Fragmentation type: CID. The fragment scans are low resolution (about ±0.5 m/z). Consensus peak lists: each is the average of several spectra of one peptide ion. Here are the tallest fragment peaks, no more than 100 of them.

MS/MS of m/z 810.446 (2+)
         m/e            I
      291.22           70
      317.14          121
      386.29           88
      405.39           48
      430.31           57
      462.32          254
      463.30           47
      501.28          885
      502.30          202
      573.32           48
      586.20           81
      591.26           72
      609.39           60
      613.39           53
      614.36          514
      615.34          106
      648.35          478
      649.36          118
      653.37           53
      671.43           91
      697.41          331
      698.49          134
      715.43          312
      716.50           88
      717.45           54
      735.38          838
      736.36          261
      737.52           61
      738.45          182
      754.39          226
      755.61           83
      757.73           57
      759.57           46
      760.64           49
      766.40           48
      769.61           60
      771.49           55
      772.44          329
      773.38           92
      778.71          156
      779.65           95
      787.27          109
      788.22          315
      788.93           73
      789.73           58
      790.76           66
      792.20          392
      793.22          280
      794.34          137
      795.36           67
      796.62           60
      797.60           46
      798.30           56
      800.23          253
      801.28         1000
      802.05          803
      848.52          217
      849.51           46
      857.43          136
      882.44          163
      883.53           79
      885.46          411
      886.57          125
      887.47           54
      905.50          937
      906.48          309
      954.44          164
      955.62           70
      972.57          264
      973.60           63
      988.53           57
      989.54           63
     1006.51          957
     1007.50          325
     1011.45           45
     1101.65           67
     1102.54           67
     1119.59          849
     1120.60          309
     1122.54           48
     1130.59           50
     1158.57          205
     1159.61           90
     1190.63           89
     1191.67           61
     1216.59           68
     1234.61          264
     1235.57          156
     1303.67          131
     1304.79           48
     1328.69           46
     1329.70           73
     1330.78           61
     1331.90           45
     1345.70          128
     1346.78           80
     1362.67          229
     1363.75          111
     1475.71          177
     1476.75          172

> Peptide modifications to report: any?
Yes, the peptide has an iTRAQ 4-plex tag on the N-terminus and an iTRAQ 4-plex tag on K13.

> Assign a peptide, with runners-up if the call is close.
(itraq4)-IQDLTGLSGEGNK(itraq4) (0.99)

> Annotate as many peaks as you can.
{"291.22": "y1", "386.29": "b2", "405.39": "y2", "462.32": "y3", "463.30": "y3 13C", "501.28": "b3", "502.30": "b3 13C", "573.32": "y4-H2O", "591.26": "y4", "614.36": "b4", "615.34": "b4 13C", "648.35": "y5", "649.36": "y5 13C", "697.41": "b5-H2O", "715.43": "b5", "716.50": "b5 13C", "735.38": "y6", "736.36": "y6 13C", "754.39": "b6-H2O", "772.44": "b6", "773.38": "b6 13C", "801.28": "precursor-H2O++", "848.52": "y7", "849.51": "y7 13C", "885.46": "b7", "886.57": "b7 13C", "905.50": "y8", "906.48": "y8 13C", "972.57": "b8", "973.60": "b8 13C", "988.53": "y9-H2O", "989.54": "y9-NH3", "1006.51": "y9", "1007.50": "y9 13C", "1101.65": "y10-H2O", "1102.54": "y10-NH3", "1119.59": "y10", "1120.60": "y10 13C", "1130.59": "a10", "1158.57": "b10", "1159.61": "b10 13C", "1216.59": "y11-H2O", "1234.61": "y11", "1235.57": "y11 13C", "1329.70": "b12", "1330.78": "b12 13C", "1345.70": "y12-NH3", "1346.78": "y12-NH3 13C", "1362.67": "y12", "1363.75": "y12 13C"}

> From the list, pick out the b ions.
b2, b3, b4, b5, b6, b7, b8, b10 and b12.